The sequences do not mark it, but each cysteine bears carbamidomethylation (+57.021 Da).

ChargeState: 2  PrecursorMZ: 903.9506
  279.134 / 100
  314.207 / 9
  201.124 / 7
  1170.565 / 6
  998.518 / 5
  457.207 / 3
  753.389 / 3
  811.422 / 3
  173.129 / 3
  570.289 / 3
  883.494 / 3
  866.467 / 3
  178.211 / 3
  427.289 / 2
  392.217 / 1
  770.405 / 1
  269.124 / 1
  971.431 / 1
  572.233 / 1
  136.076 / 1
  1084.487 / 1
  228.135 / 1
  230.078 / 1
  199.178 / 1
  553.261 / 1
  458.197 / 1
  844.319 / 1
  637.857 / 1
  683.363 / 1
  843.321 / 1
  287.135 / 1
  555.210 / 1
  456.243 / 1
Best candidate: SLIINDNLDMGTQLPY
ID confidence: low, 50%
Next best: SLIINDNLDMGTQIPY - low, 50%
Precursor neutral mass: 1805.887 Da
Fragment assignments (first sequence):
- 279.134: y2
- 314.207: b3
- 201.124: b2
- 998.518: b9
- 457.207: INDN internal
- 173.129: a2
- 883.494: b8
- 866.467: b8-NH3
- 427.289: b4
- 392.217: y3
- 770.405: b7
- 269.124: GTQ-H2O internal
- 136.076: Imm-Y
- 228.135: IN internal
- 230.078: ND internal
- 287.135: GTQ internal
- 456.243: IIND internal

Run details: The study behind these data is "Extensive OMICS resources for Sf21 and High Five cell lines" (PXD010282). The study covers Spodoptera frugiperda and Trichoplusia ni. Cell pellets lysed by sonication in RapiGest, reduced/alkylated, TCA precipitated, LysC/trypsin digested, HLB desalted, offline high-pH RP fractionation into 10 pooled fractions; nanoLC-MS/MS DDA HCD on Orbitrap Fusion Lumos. The sample: strain: High Five; material: cells; extract: tryptic peptides, high pH reversed-phase prefractionated; method: MaxQuant Andromeda peak list, HCD FTMS. The peptides result from digestion with trypsin. The software merged each recognised isotope cluster into one peak at charge 1.